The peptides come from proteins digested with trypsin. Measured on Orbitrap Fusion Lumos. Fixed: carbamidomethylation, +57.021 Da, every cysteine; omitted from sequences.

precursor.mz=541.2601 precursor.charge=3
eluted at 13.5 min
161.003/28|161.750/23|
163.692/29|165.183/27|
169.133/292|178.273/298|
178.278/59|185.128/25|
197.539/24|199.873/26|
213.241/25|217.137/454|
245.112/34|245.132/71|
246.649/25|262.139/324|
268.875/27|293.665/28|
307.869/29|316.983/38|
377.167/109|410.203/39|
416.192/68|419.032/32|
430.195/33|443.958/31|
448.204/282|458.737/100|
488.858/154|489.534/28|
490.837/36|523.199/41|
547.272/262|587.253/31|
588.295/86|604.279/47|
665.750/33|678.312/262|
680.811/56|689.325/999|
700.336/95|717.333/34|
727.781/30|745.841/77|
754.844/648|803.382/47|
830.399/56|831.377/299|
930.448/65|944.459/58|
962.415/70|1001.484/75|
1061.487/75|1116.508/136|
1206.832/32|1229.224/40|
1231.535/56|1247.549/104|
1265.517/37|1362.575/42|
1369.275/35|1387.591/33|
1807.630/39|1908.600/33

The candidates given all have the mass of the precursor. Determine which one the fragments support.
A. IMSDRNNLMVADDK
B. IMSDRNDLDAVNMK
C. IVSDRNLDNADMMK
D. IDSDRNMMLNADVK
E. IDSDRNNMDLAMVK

It's A: IMSDRNNLMVADDK.

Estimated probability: 0.99
Peak labels:
689.325	y12++
754.844	y13++
217.137	a2
262.139	y2
831.377	b7
448.204	y4
678.312	y6
547.272	y5
377.167	y3
588.295	y10++
745.841	y13-H2O++
245.132	b2
416.192	b7++
944.459	b8
803.382	a7
245.112	y2-NH3
717.333	b6
430.195	y4-H2O